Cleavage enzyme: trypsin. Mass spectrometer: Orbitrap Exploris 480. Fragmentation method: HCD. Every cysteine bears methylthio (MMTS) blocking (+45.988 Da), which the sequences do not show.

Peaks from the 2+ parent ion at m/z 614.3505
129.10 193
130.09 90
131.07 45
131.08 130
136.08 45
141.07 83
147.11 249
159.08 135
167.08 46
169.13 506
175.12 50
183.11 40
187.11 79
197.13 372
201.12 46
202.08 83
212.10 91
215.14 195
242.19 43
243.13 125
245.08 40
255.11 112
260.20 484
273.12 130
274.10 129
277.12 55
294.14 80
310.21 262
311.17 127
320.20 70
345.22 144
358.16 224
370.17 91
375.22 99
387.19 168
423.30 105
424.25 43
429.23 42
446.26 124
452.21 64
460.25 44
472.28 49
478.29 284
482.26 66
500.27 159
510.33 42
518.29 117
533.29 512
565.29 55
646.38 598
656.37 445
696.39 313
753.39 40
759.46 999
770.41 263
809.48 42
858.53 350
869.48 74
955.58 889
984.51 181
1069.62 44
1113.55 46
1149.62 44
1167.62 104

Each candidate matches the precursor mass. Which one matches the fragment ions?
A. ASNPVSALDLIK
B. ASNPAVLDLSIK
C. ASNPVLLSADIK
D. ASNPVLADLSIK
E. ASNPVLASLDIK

ASNPVLLSADIK, labeled C.

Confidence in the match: 99%
Fragment matches: y1 (147.11), y2 (260.20), y3 (375.22), y4 (446.26), y5 (533.29), y6 (646.38), y7 (759.46), y8 (858.53), y9 (955.58), y9 2+ (478.29), y10 (1069.62), b2 (159.08), b3 (273.12), b4 (370.17), y1-H2O (129.10), y1-NH3 (130.09), y2-H2O (242.19), y4-NH3 (429.23), b2-H2O (141.07), b3-H2O (255.11), b5-NH3 (452.21), b6-NH3 (565.29), a2 (131.08), PV-CO internal (169.13), LS-H2O internal (183.11), PV internal (197.13), LS internal (201.12), SN internal (202.08), NP internal (212.10), SAD internal (274.10), PVL internal (310.21), NPV internal (311.17), LSAD internal (387.19), PVLL internal (423.30), NPVL internal (424.25), PVLLS internal (510.33)
Probable co-eluting peptide: LEDVNPVDLGR/2 at m/z 613.82, with y1 (175.12), b2 (243.13), y3 (345.22), b3 (358.16), y4 (460.25), y6 (656.37), y7 (770.41), y8 (869.48), y9 (984.51), y10 (1113.55)